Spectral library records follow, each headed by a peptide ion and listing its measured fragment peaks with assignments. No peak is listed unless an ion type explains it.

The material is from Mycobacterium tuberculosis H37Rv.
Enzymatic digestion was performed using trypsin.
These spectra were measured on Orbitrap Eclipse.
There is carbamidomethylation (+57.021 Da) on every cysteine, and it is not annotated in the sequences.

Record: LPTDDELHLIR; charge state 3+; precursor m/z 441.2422
110.071 46 immonium H
175.119 97 y1
269.678 38 y4²⁺
401.287 99 y3
403.546 52 y10³⁺
403.881 53 y10³⁺ isotope
505.768 47 y8²⁺
538.346 100 y4
556.293 82 y9²⁺
651.430 61 y5
780.467 41 y6
895.499 47 y7
1010.519 49 y8
1111.570 45 y9
Match confidence: very strong

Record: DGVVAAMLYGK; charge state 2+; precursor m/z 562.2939
129.102 21 y1-H2O
136.076 22 immonium Y
147.112 12 y1
173.056 12 b2
186.125 16 y2-H2O
204.134 26 y2
244.130 24 a3
272.125 63 b3
367.199 34 y3
480.279 11 y4
611.326 21 y5
682.359 51 y6
753.397 76 y7
852.466 100 y8
Match confidence: very strong